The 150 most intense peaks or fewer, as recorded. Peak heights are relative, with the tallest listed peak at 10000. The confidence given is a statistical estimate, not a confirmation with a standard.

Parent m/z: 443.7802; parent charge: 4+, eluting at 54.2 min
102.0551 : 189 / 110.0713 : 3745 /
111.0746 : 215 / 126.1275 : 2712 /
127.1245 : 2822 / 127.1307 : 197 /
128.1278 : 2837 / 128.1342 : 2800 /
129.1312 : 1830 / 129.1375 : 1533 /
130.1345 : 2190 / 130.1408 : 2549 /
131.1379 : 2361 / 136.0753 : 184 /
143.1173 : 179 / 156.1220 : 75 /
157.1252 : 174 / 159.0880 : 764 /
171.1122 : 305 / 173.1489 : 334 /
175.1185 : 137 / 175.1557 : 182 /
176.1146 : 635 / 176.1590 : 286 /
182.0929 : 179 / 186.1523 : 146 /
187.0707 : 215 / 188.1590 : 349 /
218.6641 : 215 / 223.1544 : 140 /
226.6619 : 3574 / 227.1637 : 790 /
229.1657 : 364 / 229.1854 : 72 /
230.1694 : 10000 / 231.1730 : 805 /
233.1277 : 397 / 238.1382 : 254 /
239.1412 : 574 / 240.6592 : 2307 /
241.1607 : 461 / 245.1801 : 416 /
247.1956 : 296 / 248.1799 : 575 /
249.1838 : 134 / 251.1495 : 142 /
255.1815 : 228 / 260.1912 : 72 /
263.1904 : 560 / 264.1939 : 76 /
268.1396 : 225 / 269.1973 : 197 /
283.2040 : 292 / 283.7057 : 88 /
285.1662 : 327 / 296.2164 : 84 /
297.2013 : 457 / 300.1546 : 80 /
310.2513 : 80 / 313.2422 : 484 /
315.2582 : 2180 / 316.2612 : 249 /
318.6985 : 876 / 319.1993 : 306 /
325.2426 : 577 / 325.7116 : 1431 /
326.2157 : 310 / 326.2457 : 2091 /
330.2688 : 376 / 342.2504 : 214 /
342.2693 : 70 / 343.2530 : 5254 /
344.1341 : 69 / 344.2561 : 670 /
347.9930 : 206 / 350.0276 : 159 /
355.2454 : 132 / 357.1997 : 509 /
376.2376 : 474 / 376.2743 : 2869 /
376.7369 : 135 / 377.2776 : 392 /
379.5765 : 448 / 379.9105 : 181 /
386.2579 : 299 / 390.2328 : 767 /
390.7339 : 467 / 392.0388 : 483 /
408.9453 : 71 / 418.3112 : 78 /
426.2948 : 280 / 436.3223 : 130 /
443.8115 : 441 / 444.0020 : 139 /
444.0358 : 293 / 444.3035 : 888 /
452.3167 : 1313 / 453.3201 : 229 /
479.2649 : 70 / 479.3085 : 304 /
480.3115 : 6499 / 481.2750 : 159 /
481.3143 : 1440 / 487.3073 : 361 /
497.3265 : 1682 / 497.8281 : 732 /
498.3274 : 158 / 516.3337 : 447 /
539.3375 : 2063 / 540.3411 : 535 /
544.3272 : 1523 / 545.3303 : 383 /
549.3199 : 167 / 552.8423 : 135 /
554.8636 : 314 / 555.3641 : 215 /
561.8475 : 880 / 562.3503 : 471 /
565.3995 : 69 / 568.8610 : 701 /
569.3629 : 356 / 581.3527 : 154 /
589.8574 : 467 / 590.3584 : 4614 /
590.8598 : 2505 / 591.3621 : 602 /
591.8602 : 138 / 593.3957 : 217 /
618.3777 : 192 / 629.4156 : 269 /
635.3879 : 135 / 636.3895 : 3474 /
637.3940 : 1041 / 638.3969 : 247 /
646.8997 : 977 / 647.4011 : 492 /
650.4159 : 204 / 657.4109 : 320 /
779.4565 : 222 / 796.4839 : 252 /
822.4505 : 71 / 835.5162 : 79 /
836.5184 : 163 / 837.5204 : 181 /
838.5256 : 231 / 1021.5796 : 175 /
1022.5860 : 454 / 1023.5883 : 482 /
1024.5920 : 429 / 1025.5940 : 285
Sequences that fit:
1. [TMT6plex]-IHLGEK[TMT6plex]PYK[TMT6plex] (confidence 90%)
Chemical formula: C75[13C]12H141N16[15N]3O19
Explained intensity: 77%
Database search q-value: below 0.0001
Observed mass: 1771.092 Da
Fragment matches: imm(E) (102.0551), imm(H) (110.0713), imm(H) isotope (111.0746), reporter ion (126.1275), reporter ion (127.1245), reporter ion (127.1307), reporter ion (128.1278), reporter ion (128.1342), reporter ion (129.1312), reporter ion (129.1375), reporter ion (130.1345), reporter ion (130.1408), reporter ion (131.1379), imm(Y) (136.0753), internal LG-28 (143.1173), internal LG (171.1122), internal GE (187.0707), internal HL-28 (223.1544), whole tag (230.1694), whole tag isotope (231.1730), b2^2+ (240.6592), b2^2+ isotope (241.1607), internal HL (251.1495), b3^2+ (297.2013), internal LGE (300.1546), a1 (315.2582), a1 isotope (316.2612), y3^2+ (318.6985), y3^2+ isotope (319.1993), b4^2+ (325.7116), b4^2+ isotope (326.2157), b1 (343.2530), b1 isotope (344.2561), y1 (376.2743), y1 isotope (377.2776), b6^3+ (379.5765), b6^3+ isotope (379.9105), b5^2+ (390.2328), b5^2+ isotope (390.7339), a2 (452.3167), a2 isotope (453.3201), b2 (480.3115), b2 isotope (481.3143), internal EK[TMT6plex] (487.3073), y4^2+ (497.3265), y4^2+ isotope (497.8281), y4^2+ 2nd isotope (498.3274), y2 (539.3375), y2 isotope (540.3411), internal GEK[TMT6plex] (544.3272), internal GEK[TMT6plex] isotope (545.3303), y5-18^2+ (552.8423), y5^2+ (561.8475), y5^2+ isotope (562.3503), a3 (565.3995), b6^2+ (568.8610), b6^2+ isotope (569.3629), y6-18^2+ (581.3527), y6^2+ (590.3584), y6^2+ isotope (590.8598), y6^2+ 2nd isotope (591.3621), y6^2+ 3rd isotope (591.8602), b3 (593.3957), y3-18 (618.3777), y3 (636.3895), y3 isotope (637.3940), y3 2nd isotope (638.3969), y7^2+ (646.8997), y7^2+ isotope (647.4011), b4 (650.4159), internal LGEK[TMT6plex] (657.4109), b5 (779.4565)

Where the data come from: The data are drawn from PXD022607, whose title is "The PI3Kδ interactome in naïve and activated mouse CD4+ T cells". Sample organism: Mus musculus. Recorded for this sample: material: CD4+ T cell blasts; extract: streptavidin affinity purification; mixed: p110δ-AviTag vs control pull-down, unstimulated vs TCR-stimulated. Proteolysis: trypsin. Which instrument and fragmentation? Q Exactive Plus and HCD.